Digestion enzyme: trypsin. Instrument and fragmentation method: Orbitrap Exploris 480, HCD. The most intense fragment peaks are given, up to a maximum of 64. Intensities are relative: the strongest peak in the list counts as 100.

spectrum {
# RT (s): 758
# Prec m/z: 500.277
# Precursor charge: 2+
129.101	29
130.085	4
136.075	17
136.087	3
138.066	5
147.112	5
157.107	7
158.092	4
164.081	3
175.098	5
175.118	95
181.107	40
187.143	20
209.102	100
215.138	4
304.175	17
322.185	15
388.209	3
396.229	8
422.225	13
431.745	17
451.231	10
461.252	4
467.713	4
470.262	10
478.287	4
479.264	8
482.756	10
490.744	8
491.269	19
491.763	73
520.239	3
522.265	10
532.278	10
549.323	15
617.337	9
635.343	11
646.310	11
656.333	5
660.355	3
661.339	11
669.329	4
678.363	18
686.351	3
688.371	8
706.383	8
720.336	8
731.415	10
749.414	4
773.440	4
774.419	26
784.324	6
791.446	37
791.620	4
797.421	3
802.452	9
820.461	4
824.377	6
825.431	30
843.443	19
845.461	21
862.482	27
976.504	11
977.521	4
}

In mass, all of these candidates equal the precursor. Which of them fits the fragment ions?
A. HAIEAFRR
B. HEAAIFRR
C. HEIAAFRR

Chosen: A (HAIEAFRR).

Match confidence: near certain
Fragment matches: y(1)-H2O (157.107); y(1)-NH3 (158.092); y(1) (175.118); a(2) (181.107); b(2) (209.102); b(3)-H2O (304.175); b(3) (322.185); y(6)²⁺ (396.229); y(7)²⁺ (431.745); b(4) (451.231); y(3) (478.287); precursor-H2O²⁺ (491.269); precursor-NH3²⁺ (491.763); b(5) (522.265); y(4) (549.323); y(5)-H2O (660.355); y(5)-NH3 (661.339); b(6) (669.329); y(5) (678.363); y(6)-H2O (773.440); y(6)-NH3 (774.419); y(6) (791.446); b(7) (825.431); y(7)-NH3 (845.461); y(7) (862.482)